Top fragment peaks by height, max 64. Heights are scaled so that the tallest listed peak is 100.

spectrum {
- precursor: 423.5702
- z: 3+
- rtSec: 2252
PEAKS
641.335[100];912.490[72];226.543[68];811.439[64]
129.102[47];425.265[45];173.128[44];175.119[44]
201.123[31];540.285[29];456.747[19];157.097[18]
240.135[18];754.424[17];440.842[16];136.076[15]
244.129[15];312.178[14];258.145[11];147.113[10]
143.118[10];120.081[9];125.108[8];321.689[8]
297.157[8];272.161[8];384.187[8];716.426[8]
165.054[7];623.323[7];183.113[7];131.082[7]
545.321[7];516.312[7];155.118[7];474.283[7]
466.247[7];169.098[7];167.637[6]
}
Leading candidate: LSGVTGITDLHR (firm)
Chemical formula: C54H93N17O18
Explained intensity: 73%
Cleavages seen: 10 of 11
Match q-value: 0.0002
Marked peaks: 129.102 = internal GV-28; 157.097 = internal GV; 173.128 = a2; 175.119 = y1; 183.113 = b2-18; 201.123 = b2; 240.135 = b3-18; 244.129 = internal SGV; 258.145 = b3; 272.161 = internal TGI; 312.178 = y2; 425.265 = y3; 456.747 = y8^2; 540.285 = y4; 623.323 = y5-18; 641.335 = y5; 754.424 = y6; 811.439 = y7; 912.490 = y8

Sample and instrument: Source organism: Fomitopsis pinicola. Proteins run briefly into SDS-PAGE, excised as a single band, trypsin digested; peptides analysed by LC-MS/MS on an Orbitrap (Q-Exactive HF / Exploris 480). Proteins were subjected to digestion with trypsin. Note that the instrument was Orbitrap Exploris 480.